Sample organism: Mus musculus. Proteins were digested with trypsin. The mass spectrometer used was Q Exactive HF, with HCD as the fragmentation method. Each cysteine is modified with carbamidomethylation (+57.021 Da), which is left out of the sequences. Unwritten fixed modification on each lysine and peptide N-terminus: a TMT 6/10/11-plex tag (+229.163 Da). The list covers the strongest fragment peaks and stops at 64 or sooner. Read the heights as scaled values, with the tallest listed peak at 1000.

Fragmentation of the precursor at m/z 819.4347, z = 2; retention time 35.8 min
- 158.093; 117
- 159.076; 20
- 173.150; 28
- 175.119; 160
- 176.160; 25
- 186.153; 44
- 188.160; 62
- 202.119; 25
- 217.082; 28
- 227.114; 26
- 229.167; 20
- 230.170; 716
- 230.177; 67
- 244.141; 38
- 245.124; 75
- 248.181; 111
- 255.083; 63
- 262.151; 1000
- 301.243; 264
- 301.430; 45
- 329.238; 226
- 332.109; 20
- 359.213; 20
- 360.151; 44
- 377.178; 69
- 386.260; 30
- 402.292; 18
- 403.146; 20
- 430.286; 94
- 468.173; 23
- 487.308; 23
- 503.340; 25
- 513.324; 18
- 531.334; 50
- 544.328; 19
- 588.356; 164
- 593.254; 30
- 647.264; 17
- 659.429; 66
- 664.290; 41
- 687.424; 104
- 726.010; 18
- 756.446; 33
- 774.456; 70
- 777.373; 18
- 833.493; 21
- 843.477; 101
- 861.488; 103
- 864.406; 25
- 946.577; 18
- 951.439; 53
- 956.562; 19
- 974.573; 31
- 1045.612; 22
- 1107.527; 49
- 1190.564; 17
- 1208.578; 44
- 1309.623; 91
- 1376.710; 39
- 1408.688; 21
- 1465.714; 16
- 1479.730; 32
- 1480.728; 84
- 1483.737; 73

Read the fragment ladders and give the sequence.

Taking the precursor at m/z 819.4347 with its charge of 2+, we get a neutral mass of 1636.855 Da.

From the C-terminus, the y series, with water plus one proton (19.018) as its origin:
y1 175.119: +156.101 = R
y2 262.151: +87.032 = S
y3 377.178: +115.027 = D
y5 593.254: +216.076 = a gap (could be D + T, or E + S, in either order)
y6 664.290: +71.036 = A
y7 777.373: +113.083 = L/I
y8 864.406: +87.033 = S
y9 951.439: +87.033 = S
y? 1107.527: +156.088 = a gap (could be R, or G + V, in either order)
y? 1208.578: +101.051 = T
y? 1309.623: +101.045 = T
Last y ion to MH+: 328.24 = V with the terminal +229.16

With a proton (1.007) as the starting point, the b ladder from the N-terminus reads:
b1 329.238: +328.231 = V with the terminal +229.16
b2 430.286: +101.048 = T
b3 531.334: +101.048 = T
b4 588.356: +57.022 = G
b5 687.424: +99.068 = V
b6 774.456: +87.032 = S
b7 861.488: +87.032 = S
b8 974.573: +113.085 = L/I
b9 1045.612: +71.039 = A
b? 1376.710: +331.098 = a gap, not read here
The last b ion falls 243.14 short of MH+ minus water, which corresponds to a gap (could be R + S, in either order)

Putting the steps together: VTTGVSSLA<gap 216.076>DSR. This is not a full sequence. I and L are not distinguished.

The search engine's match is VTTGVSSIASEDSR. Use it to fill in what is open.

SE accounts for the 216.076 gap (calc. 216.075).
Its calculated mass is 1636.847 Da, and the precursor gives 1636.855.

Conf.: confident, 99%
Assigned peaks: 175.119 is y1 +R | 262.151 is y2 +S | 377.178 is y3 +D | 593.254 is y5 +SE | 664.290 is y6 +A | 777.373 is y7 +I | 864.406 is y8 +S | 951.439 is y9 +S | 1107.527 is y11 +GV | 1208.578 is y12 +T | 1309.623 is y13 +T | 329.238 is b1 +V | 430.286 is b2 +T | 531.334 is b3 +T | 588.356 is b4 +G | 687.424 is b5 +V | 774.456 is b6 +S | 861.488 is b7 +S | 974.573 is b8 +I | 1045.612 is b9 +A | 1376.710 is b12 +SED | 158.093 is y1-NH3 | 244.141 is y2-H2O | 245.124 is y2-NH3 | 360.151 is y3-NH3 | 647.264 is y6-NH3 | 1190.564 is y12-H2O | 513.324 is b3-H2O | 756.446 is b6-H2O | 843.477 is b7-H2O | 956.562 is b8-H2O | 301.243 is a1 | 402.292 is a2 | 503.340 is a3 | 659.429 is a5 | 833.493 is a7 | 946.577 is a8 | 159.076 is internal-TG | 217.082 is internal-SE | 332.109 is internal-SED | 403.146 is internal-ASED | 230.170 is intact tag